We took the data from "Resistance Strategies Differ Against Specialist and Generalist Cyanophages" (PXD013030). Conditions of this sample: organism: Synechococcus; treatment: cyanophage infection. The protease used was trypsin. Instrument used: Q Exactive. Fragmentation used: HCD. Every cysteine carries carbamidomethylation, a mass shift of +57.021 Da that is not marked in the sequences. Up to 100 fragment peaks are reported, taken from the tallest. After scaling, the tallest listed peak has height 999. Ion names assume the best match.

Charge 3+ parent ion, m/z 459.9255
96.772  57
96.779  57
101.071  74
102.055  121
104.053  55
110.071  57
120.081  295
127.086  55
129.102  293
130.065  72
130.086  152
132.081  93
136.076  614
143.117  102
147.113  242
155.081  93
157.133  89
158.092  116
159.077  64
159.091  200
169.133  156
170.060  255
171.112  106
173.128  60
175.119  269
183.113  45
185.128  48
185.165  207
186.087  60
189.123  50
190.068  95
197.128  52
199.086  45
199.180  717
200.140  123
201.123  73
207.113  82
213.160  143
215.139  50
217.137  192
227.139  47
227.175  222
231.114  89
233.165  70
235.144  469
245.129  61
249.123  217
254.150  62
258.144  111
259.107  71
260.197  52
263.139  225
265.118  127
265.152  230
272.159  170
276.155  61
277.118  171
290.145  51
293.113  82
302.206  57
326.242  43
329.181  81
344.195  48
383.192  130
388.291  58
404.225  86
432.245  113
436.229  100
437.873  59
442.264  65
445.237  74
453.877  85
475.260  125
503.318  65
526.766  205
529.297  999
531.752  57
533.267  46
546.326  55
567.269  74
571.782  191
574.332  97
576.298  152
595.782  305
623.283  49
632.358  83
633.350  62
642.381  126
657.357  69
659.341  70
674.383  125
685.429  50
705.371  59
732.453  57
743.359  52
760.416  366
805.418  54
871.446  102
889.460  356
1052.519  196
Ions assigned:
147.113 y1 +K
260.197 y2 +L
388.291 y3 +K
503.318 y4 +D
632.358 y5 +E
760.416 y7 +GA
889.460 y8 +E
445.237 y8++
1052.519 y9 +Y
526.766 y9++
576.298 y10++ +V
227.175 b2 +II
326.242 b3 +V
129.102 y1-H2O
130.086 y1-NH3
871.446 y8-H2O
436.229 y8-H2O++
657.357 b6-H2O
199.180 a2
102.055 imm E
136.076 imm Y
Top candidate: IIVYEGAEDKLK
Assignment confidence: 99%
Could also be: none close
Modifications: none; Chemical formula: C63H104N14O20; Theoretical neutral mass: 1376.7551 Da; Error: -0.3 ppm; Measured neutral mass: 1376.755 Da